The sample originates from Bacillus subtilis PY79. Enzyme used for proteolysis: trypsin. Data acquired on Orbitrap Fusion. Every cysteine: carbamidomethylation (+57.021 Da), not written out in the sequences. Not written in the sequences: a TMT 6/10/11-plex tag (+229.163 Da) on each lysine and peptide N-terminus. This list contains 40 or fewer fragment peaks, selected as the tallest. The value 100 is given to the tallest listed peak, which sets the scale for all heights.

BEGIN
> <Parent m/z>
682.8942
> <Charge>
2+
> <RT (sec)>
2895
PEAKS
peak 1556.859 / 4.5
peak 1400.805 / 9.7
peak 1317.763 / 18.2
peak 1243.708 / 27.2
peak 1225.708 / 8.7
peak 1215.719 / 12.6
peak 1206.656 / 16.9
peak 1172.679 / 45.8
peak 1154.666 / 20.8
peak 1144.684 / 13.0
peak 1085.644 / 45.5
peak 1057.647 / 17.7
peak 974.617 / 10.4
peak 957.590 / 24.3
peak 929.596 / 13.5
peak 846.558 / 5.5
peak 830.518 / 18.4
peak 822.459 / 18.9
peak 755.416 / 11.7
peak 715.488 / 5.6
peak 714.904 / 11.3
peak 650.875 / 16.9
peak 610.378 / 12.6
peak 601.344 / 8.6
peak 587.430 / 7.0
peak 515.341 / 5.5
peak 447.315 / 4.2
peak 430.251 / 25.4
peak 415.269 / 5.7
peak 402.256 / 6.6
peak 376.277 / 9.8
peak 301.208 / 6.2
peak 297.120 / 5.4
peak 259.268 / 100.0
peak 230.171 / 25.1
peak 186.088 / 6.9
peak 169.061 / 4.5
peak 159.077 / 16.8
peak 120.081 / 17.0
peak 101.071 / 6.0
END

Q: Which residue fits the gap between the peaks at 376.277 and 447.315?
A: Measured gap 71.038 versus residue mass 71.037: a match to alanine (A).

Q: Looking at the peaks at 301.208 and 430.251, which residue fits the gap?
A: A difference of 129.043 is observed; it matches glutamate (E), residue mass 129.043.

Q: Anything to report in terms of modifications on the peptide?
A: The answer is no.

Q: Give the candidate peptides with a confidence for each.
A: AELPDYAK (confident)

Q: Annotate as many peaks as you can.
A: 376.28: y1, 447.32: y2, 610.38: y3, 822.46: y5, 301.21: b1, 430.25: b2, 755.42: b5, 402.26: a2, 515.34: a3, 230.17: cleaved tag

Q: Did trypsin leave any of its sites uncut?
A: The peptide contains none.

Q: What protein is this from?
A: Carboxy-terminal processing protease CtpA (ctpA, O34666), residues 363 to 370.